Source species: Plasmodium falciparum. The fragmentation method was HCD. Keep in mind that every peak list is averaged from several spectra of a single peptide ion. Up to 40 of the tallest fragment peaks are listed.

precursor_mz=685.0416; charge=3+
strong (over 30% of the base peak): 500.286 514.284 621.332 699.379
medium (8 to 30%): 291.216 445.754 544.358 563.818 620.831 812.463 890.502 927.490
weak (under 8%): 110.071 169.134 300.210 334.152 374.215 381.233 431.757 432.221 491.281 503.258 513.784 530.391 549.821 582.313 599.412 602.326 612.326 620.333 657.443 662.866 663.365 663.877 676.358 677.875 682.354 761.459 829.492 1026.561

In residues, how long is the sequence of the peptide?
15 amino acid residues.

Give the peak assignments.
374.215 y3+ +AQR
503.258 y4+ +E
602.326 y5+ +V
699.379 y6+ +P
812.463 y7+ +I
927.490 y8+ +D
1026.561 y9+ +V
513.784 y9++
582.313 y10++ +H
682.354 y12++ +AE
530.391 b2+ +[iTRAQ4plex]-K[iTRAQ4plex]I
761.459 b4+ +C[Carbamidomethyl]A
381.233 b4++
890.502 b5+ +E
445.754 b5++
514.284 b6++ +H
563.818 b7++ +V
621.332 b8++ +D
677.875 b9++ +I
612.326 b8-H2O++
110.071 Imm-H

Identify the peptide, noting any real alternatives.
1. [iTRAQ4plex]-K[iTRAQ4plex]IC[Carbamidomethyl]AEHVDIPVEAQR (confidence 0.99)

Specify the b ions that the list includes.
b2, b4, b5, b6, b7, b8 and b9.

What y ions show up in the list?
y3, y4, y5, y6, y7, y8, y9, y10 and y12.

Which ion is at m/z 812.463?
The peak at m/z 812.463 belongs to y7+, i.e. the last 7 residues (IPVEAQR), charge 1+.